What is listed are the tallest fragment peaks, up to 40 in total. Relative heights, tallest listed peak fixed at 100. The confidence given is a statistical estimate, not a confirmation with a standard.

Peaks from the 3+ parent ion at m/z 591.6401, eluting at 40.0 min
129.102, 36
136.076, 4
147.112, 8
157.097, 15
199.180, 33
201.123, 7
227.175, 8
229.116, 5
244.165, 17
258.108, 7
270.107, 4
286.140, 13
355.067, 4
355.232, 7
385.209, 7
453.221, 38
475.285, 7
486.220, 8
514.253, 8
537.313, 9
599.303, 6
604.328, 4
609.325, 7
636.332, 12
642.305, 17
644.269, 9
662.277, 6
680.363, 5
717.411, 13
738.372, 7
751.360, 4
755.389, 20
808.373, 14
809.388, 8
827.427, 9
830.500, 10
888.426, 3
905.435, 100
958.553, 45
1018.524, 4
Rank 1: GVEVEQIIPGDGSTFPK
Confidence: confident
Alternatives: nothing close
Chemical formula: C79H125N19O27
Monoisotopic mass: 1771.8992 Da
Error: -0.4 ppm
Intensity explained: 73%
Cleavages seen: 12 of 16
Protein match: peptidylprolyl isomerase (NEZAVI_LOCUS4602, A0A9P0E877)
Stretches of unproven order: G1-V2, G12-F15
Peak labels:
ion	m/z
y1	147.112
y2	244.165
y6	636.332
y7	751.360
y8	808.373
y9	905.435
y9++	453.221
y10	1018.524
b2	157.097
b3	286.140
b4	385.209
b5	514.253
b6	642.305
b7	755.389
b7-NH3	738.372
a2	129.102
II-CO internal	199.180
VE-CO internal	201.123
II internal	227.175
VE internal	229.116
EQ internal	258.108
PGD internal	270.107
QII internal	355.232
EVEQ internal	486.220

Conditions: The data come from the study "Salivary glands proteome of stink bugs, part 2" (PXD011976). The sample under study is from Nezara viridula. Recorded for this sample: material: salivary glands; sex and stage: mature female; extract: soluble protein extract, trypsin digest. Digested with trypsin. The experiment used Q Exactive Plus as its mass spectrometer.